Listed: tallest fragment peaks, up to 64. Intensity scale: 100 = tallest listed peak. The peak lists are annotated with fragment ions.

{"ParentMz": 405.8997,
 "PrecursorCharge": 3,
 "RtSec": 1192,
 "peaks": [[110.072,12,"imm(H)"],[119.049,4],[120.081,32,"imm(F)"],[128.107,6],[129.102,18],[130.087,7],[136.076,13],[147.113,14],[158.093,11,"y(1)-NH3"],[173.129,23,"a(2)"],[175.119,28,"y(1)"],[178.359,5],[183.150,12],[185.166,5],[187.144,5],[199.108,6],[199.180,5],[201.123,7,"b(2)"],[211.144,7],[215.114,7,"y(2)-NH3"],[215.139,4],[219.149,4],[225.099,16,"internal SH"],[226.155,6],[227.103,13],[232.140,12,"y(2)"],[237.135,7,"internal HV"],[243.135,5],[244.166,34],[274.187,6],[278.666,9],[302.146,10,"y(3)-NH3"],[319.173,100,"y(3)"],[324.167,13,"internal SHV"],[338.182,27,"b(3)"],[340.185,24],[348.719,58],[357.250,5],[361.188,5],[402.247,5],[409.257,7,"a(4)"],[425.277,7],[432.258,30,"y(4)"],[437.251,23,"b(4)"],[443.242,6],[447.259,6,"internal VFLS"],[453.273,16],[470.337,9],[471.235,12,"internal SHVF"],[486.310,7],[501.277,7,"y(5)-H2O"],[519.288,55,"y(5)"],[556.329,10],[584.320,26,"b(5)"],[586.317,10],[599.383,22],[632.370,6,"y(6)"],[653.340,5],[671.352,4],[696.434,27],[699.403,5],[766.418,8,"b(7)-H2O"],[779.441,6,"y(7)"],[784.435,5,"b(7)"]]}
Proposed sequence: ISHVFLSISGR (99%)
PTMs: none
Elemental formula: C55H90N16O15
Precursor mass error: +0.1 ppm
Share of listed intensity explained: 54%
Cleavages seen: 9 of 10
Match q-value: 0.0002
Protein match: Cell division protein FtsA (ftsA, Q9KPH0)
Organism: Vibrio cholerae
Observed mass: 1214.677 Da
Apparently also in the isolation window: LPELLPK (2+, m/z 405.26): y(1) 147.113, b(2) 211.144, y(2) 244.166, b(3) 340.185, y(3) 357.250, b(4) 453.273, y(4) 470.337, y(6) 696.434

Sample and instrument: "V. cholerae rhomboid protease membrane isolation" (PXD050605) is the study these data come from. Source organism: Vibrio cholerae O1 biovar El Tor str. N16961. Recorded for this sample: strain: N16961; material: membrane fraction; fraction: gel band 10. Digestion of the proteins employed trypsin. The spectra were recorded on Orbitrap Fusion Lumos.